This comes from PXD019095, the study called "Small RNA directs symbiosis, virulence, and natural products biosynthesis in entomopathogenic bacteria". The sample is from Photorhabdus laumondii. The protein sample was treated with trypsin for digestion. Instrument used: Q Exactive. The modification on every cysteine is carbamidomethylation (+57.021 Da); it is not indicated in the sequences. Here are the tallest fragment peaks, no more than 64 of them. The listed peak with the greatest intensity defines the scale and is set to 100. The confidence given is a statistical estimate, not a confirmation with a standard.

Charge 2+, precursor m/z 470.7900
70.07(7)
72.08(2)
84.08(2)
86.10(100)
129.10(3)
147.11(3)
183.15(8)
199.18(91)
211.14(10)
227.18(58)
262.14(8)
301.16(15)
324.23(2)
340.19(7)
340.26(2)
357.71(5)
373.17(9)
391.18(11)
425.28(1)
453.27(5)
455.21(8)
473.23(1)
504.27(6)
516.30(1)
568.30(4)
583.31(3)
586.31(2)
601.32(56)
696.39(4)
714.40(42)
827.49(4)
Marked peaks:
mz,ion
147.11,y1+ +K
262.14,y2+ +D
391.18,y3+ +E
504.27,y4+ +I
601.32,y5+ +P
301.16,y5++
714.40,y6+ +L
357.71,y6++
827.49,y7+ +I
227.18,b2+ +LI
340.26,b3+ +L
129.10,y1-H2O+
373.17,y3-H2O+
583.31,y5-H2O+
696.39,y6-H2O+
199.18,a2+
183.15,internal-LP-CO
211.14,internal-LP
324.23,internal-ILP
340.19,internal-PIE
453.27,internal-LPIE
455.21,internal-PIED
70.07,imm. P
84.08,imm. K-NH3
86.10,imm. L/I
Interpretation: LILPIEDK - very high
Mods: none
Formula: C44H77N9O13
Calculated monoisotopic mass: 939.5641 Da
Error: +1.4 ppm
Explained intensity: 98%
Bonds covered: 7 of 7
Taxon: Photorhabdus laumondii
Neutral mass: 939.565 Da
Order not fixed by the main ion series: none